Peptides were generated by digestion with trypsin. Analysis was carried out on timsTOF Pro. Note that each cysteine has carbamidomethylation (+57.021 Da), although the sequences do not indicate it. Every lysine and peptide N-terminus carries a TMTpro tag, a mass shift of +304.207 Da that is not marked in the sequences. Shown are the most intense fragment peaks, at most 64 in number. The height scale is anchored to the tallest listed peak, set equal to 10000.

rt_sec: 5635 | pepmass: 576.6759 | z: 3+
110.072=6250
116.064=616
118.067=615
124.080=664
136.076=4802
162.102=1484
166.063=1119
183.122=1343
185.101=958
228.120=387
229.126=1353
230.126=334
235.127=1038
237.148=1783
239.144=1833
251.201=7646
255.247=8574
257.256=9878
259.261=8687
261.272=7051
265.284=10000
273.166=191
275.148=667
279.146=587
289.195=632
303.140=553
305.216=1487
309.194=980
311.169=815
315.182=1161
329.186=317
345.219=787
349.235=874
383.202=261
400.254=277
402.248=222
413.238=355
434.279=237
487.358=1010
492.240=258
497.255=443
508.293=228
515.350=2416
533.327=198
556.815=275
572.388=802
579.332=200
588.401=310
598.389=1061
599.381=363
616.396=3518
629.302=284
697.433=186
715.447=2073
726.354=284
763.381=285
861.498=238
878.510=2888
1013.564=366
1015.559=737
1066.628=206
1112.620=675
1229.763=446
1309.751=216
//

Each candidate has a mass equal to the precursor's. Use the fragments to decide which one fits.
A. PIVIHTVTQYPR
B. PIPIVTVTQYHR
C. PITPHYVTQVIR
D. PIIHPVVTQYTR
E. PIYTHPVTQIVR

C.

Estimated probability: 99%
Annotated peaks:
  110.072 H immonium
  136.076 Y immonium
  616.396 b3
  878.510 y7
  515.350 b2
  715.447 y6
  305.216 intact tag
  598.389 b3-H2O
  487.358 a2
  1015.559 y8
  1112.620 y9
  1013.564 b6
  588.401 a3
  726.354 int(PHYVTQ)
  556.815 b7^2
  861.498 y7-NH3
  508.293 y8^2
  1309.751 y11-NH3
  697.433 y6-H2O